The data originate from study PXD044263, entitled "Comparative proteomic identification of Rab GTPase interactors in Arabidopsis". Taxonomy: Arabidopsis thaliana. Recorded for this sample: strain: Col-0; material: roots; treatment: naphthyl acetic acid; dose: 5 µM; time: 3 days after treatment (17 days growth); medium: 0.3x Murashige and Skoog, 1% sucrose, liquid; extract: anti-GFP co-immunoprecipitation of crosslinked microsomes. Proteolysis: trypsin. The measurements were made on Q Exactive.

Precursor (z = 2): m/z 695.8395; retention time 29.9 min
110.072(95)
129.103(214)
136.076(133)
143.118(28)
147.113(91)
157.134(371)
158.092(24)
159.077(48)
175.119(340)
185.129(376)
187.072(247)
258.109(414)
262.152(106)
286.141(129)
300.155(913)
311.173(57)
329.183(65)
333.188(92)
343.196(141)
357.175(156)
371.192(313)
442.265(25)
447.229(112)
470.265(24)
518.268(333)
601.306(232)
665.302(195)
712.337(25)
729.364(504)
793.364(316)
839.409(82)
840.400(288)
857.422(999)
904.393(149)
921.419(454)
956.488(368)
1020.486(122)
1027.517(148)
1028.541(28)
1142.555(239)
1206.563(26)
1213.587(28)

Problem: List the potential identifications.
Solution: IADAVQQM[Oxidation]ANASR (near certain, 99%)

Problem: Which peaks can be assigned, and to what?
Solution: 175.12 [y1]; 262.15 [y2]; 333.19 [y3]; 447.23 [y4]; 518.27 [y5]; 665.30 [y6]; 793.36 [y7]; 921.42 [y8]; 1020.49 [y9]; 1206.56 [y11]; 185.13 [b2]; 300.16 [b3]; 371.19 [b4]; 470.27 [b5]; 158.09 [y1-NH3]; 601.31 [y6-CH4SO]; 729.36 [y7-CH4SO]; 857.42 [y8-CH4SO]; 904.39 [y8-NH3]; 956.49 [y9-CH4SO]; 1142.56 [y11-CH4SO]; 1213.59 [y12-CH4SO]; 157.13 [a2]; 343.20 [a4]; 442.27 [a5]; 159.08 [int. AS]; 187.07 [int. AD]; 258.11 [int. ADA]; 286.14 [int. DAV]; 357.18 [int. ADAV]